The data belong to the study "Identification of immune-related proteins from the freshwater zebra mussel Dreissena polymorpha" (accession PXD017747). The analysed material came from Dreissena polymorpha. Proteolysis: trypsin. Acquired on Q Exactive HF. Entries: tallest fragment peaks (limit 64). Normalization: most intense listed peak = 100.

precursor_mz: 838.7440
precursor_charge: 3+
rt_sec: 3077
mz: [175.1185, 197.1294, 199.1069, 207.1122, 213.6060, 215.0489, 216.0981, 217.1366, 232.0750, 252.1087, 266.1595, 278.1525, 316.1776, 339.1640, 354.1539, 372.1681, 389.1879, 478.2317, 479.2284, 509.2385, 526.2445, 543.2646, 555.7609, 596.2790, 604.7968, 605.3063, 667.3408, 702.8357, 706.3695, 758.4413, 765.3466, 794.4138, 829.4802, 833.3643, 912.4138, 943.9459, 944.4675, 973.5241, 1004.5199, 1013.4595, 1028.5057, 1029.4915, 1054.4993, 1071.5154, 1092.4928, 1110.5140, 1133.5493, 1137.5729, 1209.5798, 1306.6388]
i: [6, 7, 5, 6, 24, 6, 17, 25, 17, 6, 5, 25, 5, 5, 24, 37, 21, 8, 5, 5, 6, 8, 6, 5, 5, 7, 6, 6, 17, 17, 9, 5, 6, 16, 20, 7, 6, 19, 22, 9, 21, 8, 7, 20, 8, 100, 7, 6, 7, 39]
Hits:
#1 AYHK(carb)VDSINHPVPTFGTEAEMK | 0.85
Molecular formula: C111H168N30O35S; Calculated monoisotopic mass: 2513.2009 Da; Precursor error: +3.7 ppm; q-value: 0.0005; Protein match: Arginine kinase (DPMN_045310, A0A9D4I1A3); Organism: Dreissena polymorpha; Measured neutral mass: 2513.210 Da; Order taken from the database: A1-H3, V5-N9, G16-E18, M21-K22
Annotation:
| m/z | ion |
|---|---|
| 197.1294 | PV internal |
| 199.1069 | PT internal |
| 207.1122 | a2 |
| 252.1087 | NH internal |
| 278.1525 | y2 |
| 354.1539 | b3-H2O |
| 372.1681 | b3 |
| 389.1879 | y3-H2O |
| 478.2317 | y4 |
| 526.2445 | b4-NH3 |
| 543.2646 | b4 |
| 555.7609 | y10(2+) |
| 596.2790 | b10-NH3(2+) |
| 604.7968 | b10(2+) |
| 605.3063 | y11(2+) |
| 765.3466 | y7 |
| 912.4138 | y8 |
| 1013.4595 | y9 |
| 1054.4993 | b19(2+) |
| 1071.5154 | b9 |
| 1092.4928 | y10-H2O |
| 1110.5140 | y10 |
| 1209.5798 | y11 |
| 1306.6388 | y12 |